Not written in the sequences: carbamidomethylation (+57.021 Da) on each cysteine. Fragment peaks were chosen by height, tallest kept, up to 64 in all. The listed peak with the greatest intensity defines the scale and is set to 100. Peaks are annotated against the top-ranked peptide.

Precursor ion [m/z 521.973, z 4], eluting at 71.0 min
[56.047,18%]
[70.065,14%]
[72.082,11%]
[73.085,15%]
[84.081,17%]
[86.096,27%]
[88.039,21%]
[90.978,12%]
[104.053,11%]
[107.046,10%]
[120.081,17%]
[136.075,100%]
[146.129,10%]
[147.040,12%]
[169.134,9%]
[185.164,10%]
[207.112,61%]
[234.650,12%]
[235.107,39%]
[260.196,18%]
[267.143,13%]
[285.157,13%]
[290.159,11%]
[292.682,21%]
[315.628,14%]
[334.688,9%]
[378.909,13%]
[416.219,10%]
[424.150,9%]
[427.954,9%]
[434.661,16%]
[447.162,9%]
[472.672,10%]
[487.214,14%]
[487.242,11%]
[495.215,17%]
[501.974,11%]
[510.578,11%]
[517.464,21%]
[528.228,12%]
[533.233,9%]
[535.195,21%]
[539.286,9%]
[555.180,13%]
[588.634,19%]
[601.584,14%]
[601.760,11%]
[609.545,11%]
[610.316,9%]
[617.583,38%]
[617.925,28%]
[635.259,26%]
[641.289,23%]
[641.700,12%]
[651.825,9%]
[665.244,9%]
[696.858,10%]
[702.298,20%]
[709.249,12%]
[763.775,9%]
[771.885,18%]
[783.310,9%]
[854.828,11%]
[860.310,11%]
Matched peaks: 260.196 is y2; 234.650 is y4 2+; 334.688 is y6 2+; 416.219 is y7 2+; 528.228 is y9 2+; 601.760 is y10 2+; 617.583 is y16 3+; 235.107 is b2; 665.244 is b6; 290.159 is y5-H2O 2+; 702.298 is y12-NH3 2+; 207.112 is a2; 517.464 is p-H2O 4+; 84.081 is K-NH3 immonium; 86.096 is L/I immonium; 88.039 is D immonium; 120.081 is F immonium; 136.075 is Y immonium
Call: YAADEDAFFADYAEAHLK with a potassium ion in place of a proton (+37.956 Da); the site is not settled (confidence 40%)
Measured neutral mass: 2083.863 Da

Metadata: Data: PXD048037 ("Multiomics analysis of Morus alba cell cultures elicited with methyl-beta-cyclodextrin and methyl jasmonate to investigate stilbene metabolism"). Sample source (organism): Morus alba. Conditions of this sample: material: suspension culture cells; extract: total protein, phenol extraction, tryptic digest; treatment: control (unelicited); time: 24 h. Digestion was done with trypsin. Spectra were acquired by CID fragmentation; the instrument was 6550 iFunnel Q-TOF LC/MS.